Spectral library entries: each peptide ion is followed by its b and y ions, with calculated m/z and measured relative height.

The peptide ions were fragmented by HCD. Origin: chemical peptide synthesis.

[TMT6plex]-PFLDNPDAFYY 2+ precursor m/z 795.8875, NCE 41
{182.081, 70} <y1>
{345.145, 70} <y2>
{474.291, 330} <b2>
{587.375, 260} <b3>
{702.402, 999} <b4>
{816.445, 989} <b5>
{913.498, 50} <b6>
{1028.525, 719} <b7>
{1099.562, 230} <b8>
{1246.631, 20} <b9>

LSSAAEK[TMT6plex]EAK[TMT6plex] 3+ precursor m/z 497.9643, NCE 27
{201.123, 160} <b2>
{288.155, 20} <b3>
{359.193, 20} <b4>
{376.276, 230} <y1>
{430.230, 30} <b5>
{447.313, 260} <y2>
{458.769, 80} <b7^2>
{467.310, 390} <y4^2>
{523.290, 30} <b8^2>
{531.832, 569} <y5^2>
{558.809, 20} <b9^2>
{567.350, 719} <y6^2>
{576.355, 280} <y3>
{602.869, 310} <y7^2>
{646.385, 999} <y8^2>
{689.901, 529} <y9^2>

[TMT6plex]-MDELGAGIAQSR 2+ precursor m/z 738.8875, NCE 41
{175.119, 629} <y1>
{262.151, 170} <y2>
{361.211, 280} <b1>
{390.210, 90} <y3>
{461.247, 150} <y4>
{476.238, 999} <b2>
{574.331, 60} <y5>
{605.280, 739} <b3>
{631.352, 140} <y6>
{702.389, 90} <y7>
{718.364, 280} <b4>
{759.411, 290} <y8>
{775.386, 589} <b5>
{846.423, 350} <b6>
{872.495, 330} <y9>
{903.444, 999} <b7>
{1001.537, 519} <y10>
{1016.528, 140} <b8>
{1087.566, 70} <b9>
{1116.564, 160} <y11>
{1215.624, 10} <b10>

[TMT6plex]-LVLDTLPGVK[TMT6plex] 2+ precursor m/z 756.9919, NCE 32
{343.254, 370} <b1>
{376.276, 270} <y1>
{442.323, 350} <b2>
{475.344, 40} <y2>
{532.366, 50} <y3>
{555.407, 160} <b3>
{629.418, 999} <y4>
{670.434, 440} <b4>
{742.502, 110} <y5>
{771.481, 230} <b5>
{843.550, 260} <y6>
{884.565, 330} <b6>
{958.577, 120} <y7>
{1038.640, 20} <b8>
{1071.661, 140} <y8>
{1137.708, 40} <b9>
{1170.729, 100} <y9>

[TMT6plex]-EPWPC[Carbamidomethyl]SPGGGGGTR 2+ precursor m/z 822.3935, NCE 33
{175.119, 80} <y1>
{359.213, 999} <b1>
{373.183, 10} <y9^2>
{390.210, 10} <y4>
{447.231, 10} <y5>
{456.266, 120} <b2>
{501.725, 130} <y11^2>
{504.252, 10} <y6>
{561.274, 20} <y7>
{594.764, 30} <y12^2>
{642.345, 290} <b3>
{643.291, 30} <y13^2>
{658.327, 120} <y8>
{745.359, 80} <y9>
{899.428, 30} <b5>
{905.389, 40} <y10>
{986.460, 50} <b6>
{1002.442, 420} <y11>
{1188.521, 40} <y12>
{1285.574, 420} <y13>

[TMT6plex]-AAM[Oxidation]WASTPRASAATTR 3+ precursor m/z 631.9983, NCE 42
{175.119, 999} <y1>
{260.148, 50} <y5^2>
{276.167, 100} <y2>
{301.207, 470} <b1>
{339.182, 50} <y7^2>
{372.244, 509} <b2>
{377.214, 50} <y3>
{448.251, 110} <y4>
{465.759, 629} <y9^2>
{516.283, 180} <y10^2>
{519.280, 380} <b3>
{559.799, 40} <y11^2>
{595.318, 80} <y12^2>
{606.321, 210} <y6>
{677.358, 400} <y7>
{688.357, 170} <y13^2>
{705.359, 90} <b4>